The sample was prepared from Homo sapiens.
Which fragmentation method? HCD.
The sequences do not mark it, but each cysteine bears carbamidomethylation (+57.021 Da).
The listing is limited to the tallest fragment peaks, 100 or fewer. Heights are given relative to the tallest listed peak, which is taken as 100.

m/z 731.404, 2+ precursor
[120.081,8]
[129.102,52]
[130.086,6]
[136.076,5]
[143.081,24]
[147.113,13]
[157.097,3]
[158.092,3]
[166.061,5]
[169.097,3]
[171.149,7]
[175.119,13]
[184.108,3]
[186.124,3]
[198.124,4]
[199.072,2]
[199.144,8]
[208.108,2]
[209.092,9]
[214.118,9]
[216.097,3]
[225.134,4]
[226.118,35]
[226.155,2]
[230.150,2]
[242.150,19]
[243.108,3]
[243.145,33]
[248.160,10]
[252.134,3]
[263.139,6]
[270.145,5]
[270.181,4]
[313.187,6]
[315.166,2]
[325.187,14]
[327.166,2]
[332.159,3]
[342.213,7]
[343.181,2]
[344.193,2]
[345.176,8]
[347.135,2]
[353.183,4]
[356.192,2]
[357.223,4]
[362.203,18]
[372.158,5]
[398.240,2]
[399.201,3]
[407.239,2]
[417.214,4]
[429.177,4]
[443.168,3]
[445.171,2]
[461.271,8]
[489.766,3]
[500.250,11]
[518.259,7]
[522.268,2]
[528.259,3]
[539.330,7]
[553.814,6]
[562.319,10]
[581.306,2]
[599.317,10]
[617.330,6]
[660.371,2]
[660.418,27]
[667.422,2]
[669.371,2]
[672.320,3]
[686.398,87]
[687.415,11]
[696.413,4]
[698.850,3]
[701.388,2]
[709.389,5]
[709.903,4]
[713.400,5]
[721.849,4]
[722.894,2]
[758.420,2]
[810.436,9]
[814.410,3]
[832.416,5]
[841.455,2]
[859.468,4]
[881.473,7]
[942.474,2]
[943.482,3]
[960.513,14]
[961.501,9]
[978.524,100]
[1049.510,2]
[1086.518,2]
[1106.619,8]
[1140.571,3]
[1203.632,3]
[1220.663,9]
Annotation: 147.11 -> y1, 248.16 -> y2, 362.20 -> y3, 461.27 -> y4, 562.32 -> y5, 709.39 -> y6, 810.44 -> y7, 881.47 -> y8, 978.52 -> y9, 489.77 -> y9++, 1106.62 -> y10, 553.81 -> y10++, 1220.66 -> y11, 660.37 -> y12++, 143.08 -> b1, 242.15 -> b2, 356.19 -> b3, 129.10 -> y1-H2O, 130.09 -> y1-NH3, 230.15 -> y2-H2O, 344.19 -> y3-H2O, 345.18 -> y3-NH3, 960.51 -> y9-H2O, 961.50 -> y9-NH3, 1203.63 -> y11-NH3, 599.32 -> b11-NH3++, 722.89 -> precursor-NH3++, 252.13 -> internal PAT-H2O, 270.15 -> internal PAT, 315.17 -> internal TVN, 342.21 -> internal VNK, 398.24 -> internal KPAT, 417.21 -> internal PATF, 518.26 -> internal PATFT, 617.33 -> internal PATFTV, 120.08 -> imm(F)
Sequence: (carb)-VVNKPATFTVNTK (prob. 99%)
Mods: carbamylation on the N-terminus | Molecular formula: C65H108N18O20 | Calculated mass: 1460.7987 Da | Bonds covered: 12 of 12 | From protein: Filamin-A (FLNA, P21333) | Position in protein: 1879-1891